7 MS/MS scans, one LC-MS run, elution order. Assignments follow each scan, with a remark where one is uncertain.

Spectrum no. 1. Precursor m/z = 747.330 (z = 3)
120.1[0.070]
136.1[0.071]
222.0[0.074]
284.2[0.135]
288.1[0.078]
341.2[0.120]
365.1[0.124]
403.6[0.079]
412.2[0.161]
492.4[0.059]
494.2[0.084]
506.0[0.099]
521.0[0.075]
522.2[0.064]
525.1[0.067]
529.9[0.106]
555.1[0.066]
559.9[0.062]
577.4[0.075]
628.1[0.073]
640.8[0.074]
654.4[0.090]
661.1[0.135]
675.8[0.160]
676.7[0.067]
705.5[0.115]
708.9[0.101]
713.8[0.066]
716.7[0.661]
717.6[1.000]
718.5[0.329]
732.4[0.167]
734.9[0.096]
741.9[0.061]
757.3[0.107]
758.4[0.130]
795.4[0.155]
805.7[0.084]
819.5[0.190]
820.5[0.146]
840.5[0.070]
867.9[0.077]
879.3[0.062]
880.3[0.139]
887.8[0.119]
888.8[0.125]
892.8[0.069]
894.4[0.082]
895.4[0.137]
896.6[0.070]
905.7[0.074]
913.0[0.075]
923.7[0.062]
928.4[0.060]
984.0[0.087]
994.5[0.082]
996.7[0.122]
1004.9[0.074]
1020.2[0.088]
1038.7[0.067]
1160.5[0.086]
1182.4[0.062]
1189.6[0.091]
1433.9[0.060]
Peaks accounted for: none
Suggested sequence: unidentified
Neutral mass: 2238.968 Da

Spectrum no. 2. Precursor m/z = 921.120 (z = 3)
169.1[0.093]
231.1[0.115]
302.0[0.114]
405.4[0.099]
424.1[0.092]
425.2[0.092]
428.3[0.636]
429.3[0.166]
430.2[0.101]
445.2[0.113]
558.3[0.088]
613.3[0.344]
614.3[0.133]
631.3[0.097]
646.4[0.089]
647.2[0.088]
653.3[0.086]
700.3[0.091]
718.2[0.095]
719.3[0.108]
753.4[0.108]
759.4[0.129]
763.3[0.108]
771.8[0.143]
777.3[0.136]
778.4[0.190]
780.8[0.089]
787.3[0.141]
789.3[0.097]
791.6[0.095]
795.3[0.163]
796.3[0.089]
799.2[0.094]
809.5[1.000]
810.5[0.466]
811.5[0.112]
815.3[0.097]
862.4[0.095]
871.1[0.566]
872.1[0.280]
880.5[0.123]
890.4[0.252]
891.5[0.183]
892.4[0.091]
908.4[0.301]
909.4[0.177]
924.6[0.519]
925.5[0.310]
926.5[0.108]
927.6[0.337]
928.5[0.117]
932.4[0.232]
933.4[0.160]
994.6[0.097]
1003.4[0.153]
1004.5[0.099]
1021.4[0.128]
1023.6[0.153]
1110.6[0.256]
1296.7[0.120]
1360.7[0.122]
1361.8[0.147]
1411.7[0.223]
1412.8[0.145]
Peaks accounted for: 428.3 [y4] | 613.3 [y6] | 809.5 [y8] | 405.4 [y8++] | 924.6 [y9] | 1023.6 [y10] | 1110.6 [y11] | 1296.7 [y13] | 1411.7 [y14] | 771.8 [y15++] | 871.1 [y17++] | 927.6 [y18++] | 231.1 [b2] | 795.3 [b7] | 908.4 [b8] | 1021.4 [b9] | 646.4 [b6-H2O] | 777.3 [b7-H2O] | 890.4 [b8-H2O] | 1003.4 [b9-H2O] | 429.3 [y4 isotope] | 614.3 [y6 isotope] | 796.3 [b7 isotope] | 810.5 [y8 isotope] | 891.5 [b8-H2O isotope] | 909.4 [b8 isotope] | 925.5 [y9 isotope] | 1412.8 [y14 isotope]
Suggested sequence: TEFTQGMILPTMN(deam)GESVDPVGQPALK - 99%
Bonds covered: 13 of 25
Protein match: Activator of 90 kDa heat shock protein ATPase homolog 1 (AHSA1, O95433)
Organism: Homo sapiens
Neutral mass: 2760.338 Da

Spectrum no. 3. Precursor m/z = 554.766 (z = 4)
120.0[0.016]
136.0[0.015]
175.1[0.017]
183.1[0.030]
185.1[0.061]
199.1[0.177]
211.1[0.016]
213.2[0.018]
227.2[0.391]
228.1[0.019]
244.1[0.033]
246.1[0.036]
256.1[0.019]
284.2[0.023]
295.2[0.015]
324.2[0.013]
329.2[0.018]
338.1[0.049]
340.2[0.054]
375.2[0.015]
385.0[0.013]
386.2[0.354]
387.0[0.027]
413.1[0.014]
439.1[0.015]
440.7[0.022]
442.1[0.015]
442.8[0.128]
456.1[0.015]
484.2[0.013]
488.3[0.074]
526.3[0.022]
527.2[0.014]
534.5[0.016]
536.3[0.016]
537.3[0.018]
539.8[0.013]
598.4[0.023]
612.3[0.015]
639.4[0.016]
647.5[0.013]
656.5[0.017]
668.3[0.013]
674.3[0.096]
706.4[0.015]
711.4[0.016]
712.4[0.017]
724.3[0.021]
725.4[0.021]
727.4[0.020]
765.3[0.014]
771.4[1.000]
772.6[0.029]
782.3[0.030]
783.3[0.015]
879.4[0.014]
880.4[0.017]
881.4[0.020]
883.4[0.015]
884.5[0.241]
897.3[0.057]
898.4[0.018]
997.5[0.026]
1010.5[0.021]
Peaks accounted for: 185.1 [y3++] | 674.3 [y6] | 771.4 [y7] | 386.2 [y7++] | 526.3 [y5-NH3] | 244.1 [a2]
Suggested sequence: DRFEYLSFSPTTPMSSHGR isolated at M+1 - 85% or SPRDYSNFDQEFLNEKAR - 5%
The fragments do not clearly separate these candidates.
Bonds covered: 3 of 18
Protein match: E3 ubiquitin-protein ligase AMFR (AMFR, Q9UKV5)
Organism: Homo sapiens
Neutral mass: 2215.035 Da (M+1 peak)

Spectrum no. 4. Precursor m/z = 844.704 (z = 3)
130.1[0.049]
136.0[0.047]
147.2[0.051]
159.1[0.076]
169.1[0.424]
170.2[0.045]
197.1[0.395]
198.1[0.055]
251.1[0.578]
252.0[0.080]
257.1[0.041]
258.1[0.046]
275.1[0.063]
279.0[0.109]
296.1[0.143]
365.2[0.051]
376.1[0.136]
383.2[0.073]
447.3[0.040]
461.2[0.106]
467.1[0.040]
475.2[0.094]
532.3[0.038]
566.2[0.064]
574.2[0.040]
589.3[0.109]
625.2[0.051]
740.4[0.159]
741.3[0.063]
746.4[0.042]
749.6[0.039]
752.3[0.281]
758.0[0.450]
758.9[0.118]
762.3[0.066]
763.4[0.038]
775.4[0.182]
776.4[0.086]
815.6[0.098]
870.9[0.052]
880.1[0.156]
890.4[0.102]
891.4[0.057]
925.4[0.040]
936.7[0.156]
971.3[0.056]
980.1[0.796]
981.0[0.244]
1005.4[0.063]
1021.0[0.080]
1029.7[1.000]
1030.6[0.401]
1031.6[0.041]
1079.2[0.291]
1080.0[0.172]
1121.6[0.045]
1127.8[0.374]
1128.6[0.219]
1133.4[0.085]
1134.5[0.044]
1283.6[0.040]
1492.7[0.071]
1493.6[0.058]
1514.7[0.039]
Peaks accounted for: 147.2 [y1] | 275.1 [y2] | 461.2 [y3] | 532.3 [y4] | 589.3 [y5] | 775.4 [y6] | 890.4 [y7] | 1005.4 [y8] | 1133.4 [y9] | 625.2 [y10++] | 1492.7 [y12] | 815.6 [y13++] | 880.1 [y14++] | 936.7 [y15++] | 980.1 [y16++] | 1029.7 [y17++] | 1079.2 [y18++] | 1127.8 [y19++] | 279.0 [b2] | 376.1 [b3] | 475.2 [b4] | 574.2 [b5] | 130.1 [y1-NH3] | 257.1 [y2-H2O] | 258.1 [y2-NH3] | 251.1 [a2] | 447.3 [a4] | 136.0 [imm Y] | 159.1 [imm W] | 776.4 [y6 isotope] | 891.4 [y7 isotope] | 1134.5 [y9 isotope] | 1493.6 [y12 isotope]
Suggested sequence: DYPVVSIEDPFDQDDWGAWQK with a sodium ion in place of a proton (+21.982 Da) (unlocalised) - 90%
Protein match: Alpha-enolase (ENO1, P06733)
Organism: Homo sapiens
Neutral mass: 2531.090 Da

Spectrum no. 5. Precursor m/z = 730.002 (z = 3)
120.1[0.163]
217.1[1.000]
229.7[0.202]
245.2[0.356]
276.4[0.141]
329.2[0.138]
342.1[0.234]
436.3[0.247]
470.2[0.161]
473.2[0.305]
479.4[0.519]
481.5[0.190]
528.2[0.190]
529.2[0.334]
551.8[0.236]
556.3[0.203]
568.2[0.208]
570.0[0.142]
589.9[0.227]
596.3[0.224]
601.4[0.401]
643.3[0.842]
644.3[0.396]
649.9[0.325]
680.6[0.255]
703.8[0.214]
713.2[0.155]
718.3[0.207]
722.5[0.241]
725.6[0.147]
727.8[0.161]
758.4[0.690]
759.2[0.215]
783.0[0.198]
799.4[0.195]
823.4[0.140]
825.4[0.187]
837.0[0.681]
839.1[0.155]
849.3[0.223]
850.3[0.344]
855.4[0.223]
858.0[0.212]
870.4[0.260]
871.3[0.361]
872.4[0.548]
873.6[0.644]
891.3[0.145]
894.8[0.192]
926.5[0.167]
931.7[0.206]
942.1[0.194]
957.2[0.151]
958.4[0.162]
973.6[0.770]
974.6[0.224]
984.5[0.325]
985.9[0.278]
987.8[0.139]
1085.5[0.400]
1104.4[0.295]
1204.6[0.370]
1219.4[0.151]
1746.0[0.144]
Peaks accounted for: none
Suggested sequence: no reliable match
Neutral mass: 2186.984 Da

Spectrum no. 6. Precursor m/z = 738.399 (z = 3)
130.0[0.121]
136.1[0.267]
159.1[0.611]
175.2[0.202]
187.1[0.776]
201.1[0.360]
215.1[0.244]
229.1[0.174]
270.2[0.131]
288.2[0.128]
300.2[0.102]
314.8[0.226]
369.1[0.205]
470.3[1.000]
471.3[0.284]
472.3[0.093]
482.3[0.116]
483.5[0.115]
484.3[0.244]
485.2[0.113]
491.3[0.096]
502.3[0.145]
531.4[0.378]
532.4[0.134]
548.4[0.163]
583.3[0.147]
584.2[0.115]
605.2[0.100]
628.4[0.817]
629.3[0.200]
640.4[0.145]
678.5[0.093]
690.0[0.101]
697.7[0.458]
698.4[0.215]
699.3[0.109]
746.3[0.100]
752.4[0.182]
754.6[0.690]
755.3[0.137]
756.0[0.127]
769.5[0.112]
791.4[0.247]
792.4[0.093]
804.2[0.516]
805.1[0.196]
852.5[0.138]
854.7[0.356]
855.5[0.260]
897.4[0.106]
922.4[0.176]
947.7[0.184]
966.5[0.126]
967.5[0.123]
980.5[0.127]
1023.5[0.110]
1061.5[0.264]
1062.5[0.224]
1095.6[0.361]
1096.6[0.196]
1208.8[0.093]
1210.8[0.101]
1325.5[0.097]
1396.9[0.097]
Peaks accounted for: 175.2 [y1] | 752.4 [y6] | 159.1 [b2] | 628.4 [b6] | 482.3 [b5-NH3] | 629.3 [b6 isotope]
Suggested sequence: SAVLQEARIFNETPINPRR isolated at M+2 - 30% or SAVLQ(deam)EARIFNETPINPRR isolated at M+1 - 30% or SAVLQEARIFN(deam)ETPINPRR isolated at M+1 - 15% or another sequence or form - 25%
A deamidated peptide is hard to tell from a heavier isotope of the unmodified one.
Neutral mass: 2212.175 Da (M+2 peak)

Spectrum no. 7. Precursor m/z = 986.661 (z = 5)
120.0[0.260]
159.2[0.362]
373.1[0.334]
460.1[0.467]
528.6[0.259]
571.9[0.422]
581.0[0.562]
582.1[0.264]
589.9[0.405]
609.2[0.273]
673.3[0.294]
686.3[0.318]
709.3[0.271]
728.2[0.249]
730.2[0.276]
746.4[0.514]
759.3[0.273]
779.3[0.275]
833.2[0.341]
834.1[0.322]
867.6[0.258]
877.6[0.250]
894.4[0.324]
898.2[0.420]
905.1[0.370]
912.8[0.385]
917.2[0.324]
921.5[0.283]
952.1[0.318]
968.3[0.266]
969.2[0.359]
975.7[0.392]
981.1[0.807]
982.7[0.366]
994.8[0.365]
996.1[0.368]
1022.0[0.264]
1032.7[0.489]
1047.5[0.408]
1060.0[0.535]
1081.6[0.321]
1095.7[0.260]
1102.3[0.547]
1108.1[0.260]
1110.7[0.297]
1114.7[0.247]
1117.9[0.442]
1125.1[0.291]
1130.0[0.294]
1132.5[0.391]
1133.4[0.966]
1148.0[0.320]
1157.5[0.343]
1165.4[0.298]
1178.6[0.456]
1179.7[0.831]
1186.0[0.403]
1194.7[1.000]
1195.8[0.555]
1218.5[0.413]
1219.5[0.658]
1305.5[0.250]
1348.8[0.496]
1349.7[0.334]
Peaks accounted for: none
Suggested sequence: none found
Neutral mass: 4928.269 Da

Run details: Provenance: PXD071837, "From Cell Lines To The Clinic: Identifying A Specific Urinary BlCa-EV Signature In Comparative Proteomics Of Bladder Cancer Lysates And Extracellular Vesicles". Material from Homo sapiens was analysed. Protease: trypsin. For these measurements the instrument was Orbitrap Eclipse and fragmentation was done by HCD. Fragment masses are of low resolution, good to about 0.5 m/z.